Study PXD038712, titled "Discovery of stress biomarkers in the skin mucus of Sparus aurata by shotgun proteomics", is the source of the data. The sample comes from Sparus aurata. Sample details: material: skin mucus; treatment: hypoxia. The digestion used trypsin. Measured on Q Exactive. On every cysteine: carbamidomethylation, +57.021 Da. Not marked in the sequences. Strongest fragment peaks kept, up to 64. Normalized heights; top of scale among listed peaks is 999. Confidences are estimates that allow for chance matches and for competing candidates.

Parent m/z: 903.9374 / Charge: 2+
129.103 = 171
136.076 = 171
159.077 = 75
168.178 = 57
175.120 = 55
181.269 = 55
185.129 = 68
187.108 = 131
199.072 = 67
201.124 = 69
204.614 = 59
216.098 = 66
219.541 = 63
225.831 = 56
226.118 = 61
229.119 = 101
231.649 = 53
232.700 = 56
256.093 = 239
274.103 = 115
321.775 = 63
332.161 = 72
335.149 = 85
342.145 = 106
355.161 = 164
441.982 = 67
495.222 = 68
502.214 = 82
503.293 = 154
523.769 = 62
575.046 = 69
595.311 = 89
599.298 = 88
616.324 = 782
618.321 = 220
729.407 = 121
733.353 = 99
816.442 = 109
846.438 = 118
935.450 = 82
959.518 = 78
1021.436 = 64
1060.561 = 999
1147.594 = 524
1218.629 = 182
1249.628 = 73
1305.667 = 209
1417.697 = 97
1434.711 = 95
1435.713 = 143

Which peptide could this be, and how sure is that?
DASVESASPFSIPAICR 0.99

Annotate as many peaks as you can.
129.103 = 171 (?)
136.076 = 171 (?)
159.077 = 75 (a2)
168.178 = 57 (?)
175.120 = 55 (y1)
181.269 = 55 (?)
185.129 = 68 (AI internal)
187.108 = 131 (SV internal)
199.072 = 67 (?)
201.124 = 69 (SI internal)
204.614 = 59 (?)
216.098 = 66 (?)
219.541 = 63 (?)
225.831 = 56 (?)
226.118 = 61 (?)
229.119 = 101 (VE internal)
231.649 = 53 (?)
232.700 = 56 (?)
256.093 = 239 (b3-H2O)
274.103 = 115 (b3)
321.775 = 63 (?)
332.161 = 72 (SPF internal)
335.149 = 85 (y2)
342.145 = 106 (?)
355.161 = 164 (b4-H2O)
441.982 = 67 (?)
495.222 = 68 (?)
502.214 = 82 (b5)
503.293 = 154 (?)
523.769 = 62 (?)
575.046 = 69 (?)
595.311 = 89 (?)
599.298 = 88 (y5-NH3)
616.324 = 782 (y5)
618.321 = 220 (?)
729.407 = 121 (y6)
733.353 = 99 (?)
816.442 = 109 (y7)
846.438 = 118 (?)
935.450 = 82 (?)
959.518 = 78 (?)
1021.436 = 64 (?)
1060.561 = 999 (y9)
1147.594 = 524 (y10)
1218.629 = 182 (y11)
1249.628 = 73 (?)
1305.667 = 209 (y12)
1417.697 = 97 (?)
1434.711 = 95 (y13)
1435.713 = 143 (y13 isotope)

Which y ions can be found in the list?
y1, y2, y5, y6, y7, y9, y10, y11, y12 and y13.

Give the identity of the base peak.
The peak at m/z 1060.561 comes from y9, that is, the last 9 residues (PFSIPAICR), charge 1+.

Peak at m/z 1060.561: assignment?
Ion: y9. m/z: 1060.561. Corresponds to the last 9 residues (PFSIPAICR), charge 1+.